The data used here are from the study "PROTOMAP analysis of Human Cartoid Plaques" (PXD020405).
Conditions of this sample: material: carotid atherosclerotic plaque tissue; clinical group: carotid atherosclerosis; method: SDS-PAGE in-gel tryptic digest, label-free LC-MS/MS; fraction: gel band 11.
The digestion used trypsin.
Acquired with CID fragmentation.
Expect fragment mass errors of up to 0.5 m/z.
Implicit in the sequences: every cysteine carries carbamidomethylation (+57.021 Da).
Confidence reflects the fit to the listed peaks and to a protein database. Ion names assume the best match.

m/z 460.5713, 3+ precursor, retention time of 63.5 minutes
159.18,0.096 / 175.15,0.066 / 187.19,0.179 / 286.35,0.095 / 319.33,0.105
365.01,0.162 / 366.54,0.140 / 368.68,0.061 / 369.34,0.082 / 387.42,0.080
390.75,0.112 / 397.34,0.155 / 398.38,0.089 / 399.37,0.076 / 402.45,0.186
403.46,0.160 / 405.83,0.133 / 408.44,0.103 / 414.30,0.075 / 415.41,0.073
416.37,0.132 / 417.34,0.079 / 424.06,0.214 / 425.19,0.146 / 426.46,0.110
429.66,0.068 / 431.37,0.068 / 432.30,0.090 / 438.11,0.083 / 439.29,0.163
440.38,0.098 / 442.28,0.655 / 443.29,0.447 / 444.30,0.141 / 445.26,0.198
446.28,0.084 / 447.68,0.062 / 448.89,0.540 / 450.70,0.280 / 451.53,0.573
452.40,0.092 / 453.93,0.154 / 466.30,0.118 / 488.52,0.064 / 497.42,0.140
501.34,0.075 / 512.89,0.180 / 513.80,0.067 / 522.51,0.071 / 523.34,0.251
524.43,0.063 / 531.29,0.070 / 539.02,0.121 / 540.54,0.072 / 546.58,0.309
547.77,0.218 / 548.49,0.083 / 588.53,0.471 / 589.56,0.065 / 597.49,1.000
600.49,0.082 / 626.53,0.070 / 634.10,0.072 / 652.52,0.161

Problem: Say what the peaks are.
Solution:
- 175.15: y1 +R
- 319.33: y3 +GS
- 466.30: y4 +M[Oxidation]
- 652.52: y6 +SV
- 390.75: y7++ +Q
- 497.42: y10++ +GGV
- 597.49: y12++ +VT
- 187.19: b2 +SV
- 286.35: b3 +V
- 387.42: b4 +T
- 501.34: b6 +GG
- 600.49: b7 +V
- 365.01: b8++ +Q
- 408.44: b9++ +S
- 531.29: b11++ +VM[Oxidation]
- 369.34: b4-H2O
- 448.89: b10-H2O++
- 159.18: a2

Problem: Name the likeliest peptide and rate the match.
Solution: SVVTGGVQSVM[Oxidation]GSR [99%]

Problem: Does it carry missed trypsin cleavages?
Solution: None present.

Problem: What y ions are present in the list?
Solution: y1, y3, y4, y6, y7, y10 and y12.

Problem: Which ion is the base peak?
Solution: The ion y12++ accounts for m/z 597.49: the last 12 residues (VTGGVQSVMGSR), charge 2+.

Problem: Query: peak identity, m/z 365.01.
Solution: m/z 365.01 is labelled b8++, which refers to the first 8 residues (SVVTGGVQ), charge 2+.